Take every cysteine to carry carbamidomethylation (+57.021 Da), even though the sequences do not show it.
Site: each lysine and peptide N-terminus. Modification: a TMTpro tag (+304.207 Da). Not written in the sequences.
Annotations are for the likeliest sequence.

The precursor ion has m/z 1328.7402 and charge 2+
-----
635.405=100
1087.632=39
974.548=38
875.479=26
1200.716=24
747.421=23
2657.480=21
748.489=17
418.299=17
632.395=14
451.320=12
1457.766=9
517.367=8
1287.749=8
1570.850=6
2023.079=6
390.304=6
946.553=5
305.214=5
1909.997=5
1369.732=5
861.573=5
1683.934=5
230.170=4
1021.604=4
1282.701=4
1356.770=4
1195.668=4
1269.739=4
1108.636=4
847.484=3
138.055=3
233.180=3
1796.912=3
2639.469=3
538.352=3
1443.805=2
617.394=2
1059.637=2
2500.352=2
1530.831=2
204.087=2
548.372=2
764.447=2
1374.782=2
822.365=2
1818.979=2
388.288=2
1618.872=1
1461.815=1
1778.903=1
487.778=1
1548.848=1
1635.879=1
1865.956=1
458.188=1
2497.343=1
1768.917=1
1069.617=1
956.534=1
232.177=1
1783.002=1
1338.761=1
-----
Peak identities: y_1 +K = 451.320, y_2 +S = 538.352, y_3 +P = 635.405, y_4 +L = 748.489, y_5 +L = 861.573, y_6 +C = 1021.604, y_7 +S = 1108.636, y_8 +S = 1195.668, y_9 +S = 1282.701, y_10 +S = 1369.732, b_1 +I = 418.299, b_2 +V = 517.367, b_3 +D = 632.395, b_4 +D = 747.421, b_5 +Q = 875.479, b_6 +V = 974.548, b_7 +I = 1087.632, b_8 +L = 1200.716, b_9 +S = 1287.749, b_10 +S = 1374.782, b_11 +S = 1461.815, b_12 +S = 1548.848, b_13 +S = 1635.879, y_3-18 = 617.394, b_6-18 = 956.534, b_7-18 = 1069.617, b_9-18 = 1269.739, b_10-18 = 1356.770, b_11-18 = 1443.805, b_12-18 = 1530.831, a_1 = 390.304, a_5 = 847.484, a_6 = 946.553, a_7 = 1059.637, int(VDDQ) = 458.188, whole tag = 305.214
Potential peptides: {"IVDDQVILSSSSSCLLPSK": 0.99}
Precursor error: +0.3 ppm
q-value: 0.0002
Protein: Lambda-crystallin homolog (Cryl1, Q811X6)
Location: 112-130
Neutral mass: 2655.466 Da
Order taken from the database: none

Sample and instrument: Sample: Rattus norvegicus. Proteins were digested with trypsin. Mass spectrometer used: Q Exactive HF.